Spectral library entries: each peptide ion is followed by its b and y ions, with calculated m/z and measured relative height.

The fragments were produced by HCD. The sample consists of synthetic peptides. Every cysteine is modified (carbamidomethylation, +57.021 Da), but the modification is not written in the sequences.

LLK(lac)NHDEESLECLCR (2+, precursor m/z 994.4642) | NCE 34
(175.12, 100) "y1",(427.29, 45) "b3",(781.32, 46) "y12^2",
(793.42, 17) "b6",(907.41, 32) "b14^2",(922.46, 18) "b7",
(1066.47, 61) "y8",(1310.54, 46) "y10",(1561.64, 63) "y12"

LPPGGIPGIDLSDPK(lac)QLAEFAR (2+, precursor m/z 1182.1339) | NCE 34
(175.12, 7) "y1",(211.14, 9) "b2",(246.16, 1) "y2",
(308.20, 1) "b3",(393.22, 5) "y3",(422.24, 34) "b5",
(522.27, 2) "y4",(535.32, 14) "b6",(593.30, 4) "y5",
(706.39, 3) "y6",(802.48, 2) "b9",(834.45, 3) "y7",
(914.98, 5) "y16^2",(1077.07, 2) "y20^2",(1125.59, 18) "y21^2",
(1131.62, 100) "y9",(1246.64, 5) "y10",(1333.67, 8) "y11",
(1446.76, 14) "y12",(1561.79, 7) "y13",(1674.87, 2) "y14",
(1731.89, 4) "y15",(1828.94, 33) "y16"

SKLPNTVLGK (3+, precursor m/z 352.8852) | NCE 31
(147.11, 100) "y1",(159.11, 5) "y3^2",(204.13, 62) "y2",
(208.65, 1) "y4^2",(213.64, 1) "b4^2",(216.13, 24) "b2",
(317.22, 53) "y3",(321.18, 1) "b6^2",(329.22, 17) "b3",
(364.72, 1) "y7^2",(370.72, 2) "b7^2",(416.29, 17) "y4",
(426.27, 11) "b4",(485.31, 1) "y9^2",(517.33, 13) "y5",
(540.31, 11) "b5",(631.38, 3) "y6",(641.36, 13) "b6",
(740.43, 1) "b7"

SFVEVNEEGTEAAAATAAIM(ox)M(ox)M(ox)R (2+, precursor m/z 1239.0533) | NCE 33
(175.12, 27) "y1",(235.11, 61) "b2",(334.18, 59) "b3",
(463.22, 100) "b4",(562.29, 29) "b5",(616.23, 24) "y4",
(729.31, 16) "y5",(800.35, 21) "y6",(972.43, 26) "y8",
(1043.47, 32) "y9",(1114.51, 29) "y10",(1185.54, 40) "y11",
(1543.69, 29) "y15"

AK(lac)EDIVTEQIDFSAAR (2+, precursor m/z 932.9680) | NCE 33
(175.12, 56) "y1",(272.16, 48) "b2",(401.20, 23) "b3",
(404.23, 9) "y4",(516.23, 30) "b4",(551.29, 35) "y5",
(629.31, 9) "b5",(666.32, 20) "y6",(779.40, 17) "y7",
(907.46, 25) "y8",(1036.51, 20) "y9",(1137.55, 100) "y10",
(1236.62, 93) "y11",(1349.71, 16) "y12",(1464.73, 33) "y13",
(1593.78, 32) "y14"

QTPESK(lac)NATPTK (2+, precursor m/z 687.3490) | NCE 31
(147.11, 45) "y1",(230.11, 41) "b2",(248.16, 5) "y2",
(316.17, 1) "y6^2",(327.17, 2) "b3",(345.21, 81) "y3",
(372.18, 3) "b6^2",(429.20, 1) "b7^2",(446.26, 10) "y4",
(459.75, 2) "y8^2",(515.25, 7) "b9^2",(517.30, 8) "y5",
(572.80, 100) "y10^2",(623.32, 16) "y11^2",(631.34, 37) "y6",
(743.36, 3) "b6",(831.46, 6) "y7",(857.40, 1) "b7",
(918.49, 28) "y8",(1029.48, 8) "b9",(1047.53, 4) "y9",
(1144.58, 79) "y10",(1245.63, 2) "y11"

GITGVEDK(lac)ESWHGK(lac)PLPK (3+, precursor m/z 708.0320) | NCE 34
(147.11, 28) "y1",(171.11, 39) "b2",(244.17, 100) "y2",
(272.16, 11) "b3",(329.18, 8) "b4",(357.25, 3) "y3",
(424.75, 7) "y7^2",(454.30, 35) "y4",(561.31, 6) "y9^2",
(625.83, 5) "y10^2",(654.42, 8) "y5",(711.44, 26) "y6",
(725.89, 21) "y11^2",(783.40, 20) "y12^2",(847.92, 34) "y13^2",
(848.50, 25) "y7",(897.46, 11) "y14^2",(925.97, 18) "y15^2",
(976.49, 17) "y16^2",(1034.58, 12) "y8",(1121.61, 25) "y9",
(1250.65, 14) "y10",(1565.80, 3) "y12"

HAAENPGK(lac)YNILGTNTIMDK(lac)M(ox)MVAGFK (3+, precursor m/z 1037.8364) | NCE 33
(147.11, 44) "y1",(209.10, 43) "b2",(280.14, 12) "b3",
(294.18, 19) "y2",(351.20, 43) "y3",(409.18, 22) "b4",
(422.24, 87) "y4",(439.21, 33) "b8^2",(521.31, 30) "y5",
(523.23, 73) "b5",(577.76, 17) "b10^2",(634.31, 54) "b11^2",
(652.35, 21) "y6",(677.30, 20) "b7",(799.38, 25) "y7",
(877.42, 100) "b8",(877.43, 100) "b16^2",(999.49, 28) "b18^2",
(999.50, 28) "y8",(1036.51, 9) "y18^2",(1040.48, 42) "b9",
(1114.53, 38) "y9",(1154.52, 85) "b10",(1245.57, 54) "y10",
(1267.61, 50) "b11",(1358.65, 12) "y11",(1380.69, 39) "b12",
(1437.71, 11) "b13",(1459.70, 12) "y12",(1652.80, 12) "b15",
(1731.81, 17) "y15"